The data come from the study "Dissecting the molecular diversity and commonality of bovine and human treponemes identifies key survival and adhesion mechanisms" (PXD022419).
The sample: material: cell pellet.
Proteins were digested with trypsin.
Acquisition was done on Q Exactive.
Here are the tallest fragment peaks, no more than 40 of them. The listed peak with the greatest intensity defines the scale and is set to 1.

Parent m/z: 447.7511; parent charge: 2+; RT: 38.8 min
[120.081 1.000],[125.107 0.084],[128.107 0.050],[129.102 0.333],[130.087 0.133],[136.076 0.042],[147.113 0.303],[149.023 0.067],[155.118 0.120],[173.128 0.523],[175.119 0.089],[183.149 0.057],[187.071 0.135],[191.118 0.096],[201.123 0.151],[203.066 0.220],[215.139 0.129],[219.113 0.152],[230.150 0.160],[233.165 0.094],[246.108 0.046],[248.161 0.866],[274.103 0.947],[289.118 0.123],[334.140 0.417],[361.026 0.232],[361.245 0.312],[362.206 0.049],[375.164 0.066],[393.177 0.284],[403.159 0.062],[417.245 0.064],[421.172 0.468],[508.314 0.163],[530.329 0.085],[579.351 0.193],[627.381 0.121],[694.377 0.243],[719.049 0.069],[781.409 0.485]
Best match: LSDAFITK, 0.99
Mods: none | Monoisotopic mass: 893.4858 Da | Error: +2.0 ppm | Share of listed intensity explained: 81% | Backbone bonds with an ion: 7 of 7 | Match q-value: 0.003 | Observed mass: 893.488 Da | Order taken from the database: none
Identified fragments: 120.08 is imm. F, 129.10 is y1-18, 130.09 is y1-17, 147.11 is y1, 173.13 is a2, 187.07 is internal DA, 191.12 is internal AF-28, 201.12 is b2, 203.07 is internal SD, 215.14 is internal IT, 219.11 is internal AF, 230.15 is y2-18, 248.16 is y2, 274.10 is internal SDA, 334.14 is internal DAF, 361.25 is y3, 362.21 is internal FIT, 421.17 is internal SDAF, 508.31 is y4, 579.35 is y5, 694.38 is y6, 781.41 is y7